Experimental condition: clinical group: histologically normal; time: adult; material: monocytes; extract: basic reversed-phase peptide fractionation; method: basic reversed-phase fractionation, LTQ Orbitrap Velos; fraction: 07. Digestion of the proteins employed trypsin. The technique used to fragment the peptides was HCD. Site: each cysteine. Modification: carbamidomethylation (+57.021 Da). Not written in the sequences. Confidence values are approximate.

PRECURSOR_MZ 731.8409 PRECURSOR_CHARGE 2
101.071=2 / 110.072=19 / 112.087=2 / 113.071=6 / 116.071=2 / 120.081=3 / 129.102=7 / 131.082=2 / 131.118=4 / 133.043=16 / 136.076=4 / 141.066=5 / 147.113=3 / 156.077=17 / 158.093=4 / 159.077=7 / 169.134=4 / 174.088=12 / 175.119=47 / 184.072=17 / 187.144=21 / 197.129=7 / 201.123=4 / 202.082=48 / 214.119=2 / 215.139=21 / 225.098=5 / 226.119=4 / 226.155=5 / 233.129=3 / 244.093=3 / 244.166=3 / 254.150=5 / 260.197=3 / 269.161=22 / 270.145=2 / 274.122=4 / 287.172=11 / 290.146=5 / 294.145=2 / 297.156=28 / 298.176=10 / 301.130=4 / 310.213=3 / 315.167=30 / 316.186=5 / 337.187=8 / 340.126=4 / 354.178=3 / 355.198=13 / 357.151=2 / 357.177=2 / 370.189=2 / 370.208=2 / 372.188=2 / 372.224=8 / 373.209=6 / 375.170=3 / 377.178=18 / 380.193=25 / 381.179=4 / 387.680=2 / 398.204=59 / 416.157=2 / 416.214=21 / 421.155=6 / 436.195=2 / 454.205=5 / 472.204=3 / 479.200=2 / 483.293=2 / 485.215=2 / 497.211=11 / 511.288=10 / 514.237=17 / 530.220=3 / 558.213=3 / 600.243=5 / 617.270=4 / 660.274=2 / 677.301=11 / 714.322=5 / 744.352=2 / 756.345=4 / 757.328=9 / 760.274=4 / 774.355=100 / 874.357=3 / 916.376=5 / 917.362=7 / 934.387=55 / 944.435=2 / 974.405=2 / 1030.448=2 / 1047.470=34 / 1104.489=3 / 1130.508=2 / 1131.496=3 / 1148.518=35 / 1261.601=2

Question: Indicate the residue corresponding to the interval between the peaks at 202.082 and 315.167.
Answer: The spacing of 113.085 matches leucine or isoleucine (L/I), whose residue mass is 113.084.

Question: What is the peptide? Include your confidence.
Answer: [+43.0058]-GTLTLCPYHSDR
Conf.: 99%

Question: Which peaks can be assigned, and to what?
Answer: imm H 110.07, imm R-NH3 112.09, imm C(cam) 133.04, imm Y 136.08, y1-NH3 158.09, a2 174.09, y1 175.12, b2-H2O 184.07, int(TL-CO) 187.14, int(TL-H2O) 197.13, b2 202.08, int(TL) 215.14, int(HS) 225.10, int(LC) 274.12, a3 287.17, y2 290.15, b3-H2O 297.16, int(TLT-H2O) 298.18, int(YH) 301.13, b3 315.17, int(TLT) 316.19, int(HSD) 340.13, int(TLC) 375.17, y3 377.18, y6 2+ 387.68, b4-H2O 398.20, b4 416.21, int(CPY) 421.16, int(PYHS) 485.22, y4-NH3 497.21, b5-H2O 511.29, y4 514.24, int(CPYH) 558.21, int(PYHSD) 600.24, y5-NH3 660.27, y5 677.30, y6-H2O 756.35, y6-NH3 757.33, y6 774.36, y7-H2O 916.38, y7-NH3 917.36, y7 934.39, y8-NH3 1030.45, y8 1047.47, y9-H2O 1130.51, y9-NH3 1131.50, y9 1148.52, y10 1261.60

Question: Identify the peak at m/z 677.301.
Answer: You are looking at y5 at m/z 677.301, which corresponds to the last 5 residues (YHSDR), charge 1+.

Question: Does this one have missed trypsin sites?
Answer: No missed sites.

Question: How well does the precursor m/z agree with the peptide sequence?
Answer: The error is +0.1 ppm relative to the theoretical m/z of 731.8408.

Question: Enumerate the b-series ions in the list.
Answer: b2, b3 and b4.